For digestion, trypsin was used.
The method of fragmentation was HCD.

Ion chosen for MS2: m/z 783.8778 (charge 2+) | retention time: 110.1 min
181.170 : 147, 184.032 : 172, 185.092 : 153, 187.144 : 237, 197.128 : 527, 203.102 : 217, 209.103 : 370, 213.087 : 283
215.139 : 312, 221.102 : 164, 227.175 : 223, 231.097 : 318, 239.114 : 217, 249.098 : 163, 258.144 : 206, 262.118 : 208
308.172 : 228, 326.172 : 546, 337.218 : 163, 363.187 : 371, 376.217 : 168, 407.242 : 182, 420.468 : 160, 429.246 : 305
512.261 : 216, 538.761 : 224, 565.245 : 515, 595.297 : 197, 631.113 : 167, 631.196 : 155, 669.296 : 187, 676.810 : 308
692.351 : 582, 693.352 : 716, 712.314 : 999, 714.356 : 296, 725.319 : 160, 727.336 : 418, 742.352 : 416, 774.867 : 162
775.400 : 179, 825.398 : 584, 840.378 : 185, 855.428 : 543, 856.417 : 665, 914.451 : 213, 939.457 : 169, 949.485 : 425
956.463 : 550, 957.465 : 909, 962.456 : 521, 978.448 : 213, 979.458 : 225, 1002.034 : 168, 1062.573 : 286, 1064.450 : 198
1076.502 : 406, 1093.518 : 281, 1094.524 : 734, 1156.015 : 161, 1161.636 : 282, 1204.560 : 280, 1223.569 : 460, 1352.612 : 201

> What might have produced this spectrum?
LTEFNHLFSDSEK
Estimated confidence: 99%
Other contenders: none

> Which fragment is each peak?
y6 at 712.314 | y7 at 825.398 | b3-H2O at 326.172 | b7 at 855.428 | b2-H2O at 197.128 | y8 at 962.456 | y5 at 565.245 | y10 at 1223.569 | y12^2+ at 727.336 | b6 at 742.352 | y9 at 1076.502 | y3 at 363.187 | TE internal at 231.097 | b2 at 215.139 | y11^2+ at 676.810 | a6 at 714.356 | TE-H2O internal at 213.087 | b10 at 1204.560 | a2 at 187.144 | TE-CO internal at 203.102 | FNHL internal at 512.261 | FN internal at 262.118 | y2-H2O at 258.144 | y11 at 1352.612 | precursor-H2O^2+ at 774.867 | b6-NH3 at 725.319
Probable co-eluting peptide: AHVVVIGGGFGGATVAR, 2+, precursor 784.44. Ions: b2 at 209.103 | b3 at 308.172 | b4 at 407.242 | y11 at 949.485 | y12 at 1062.573 | y13 at 1161.636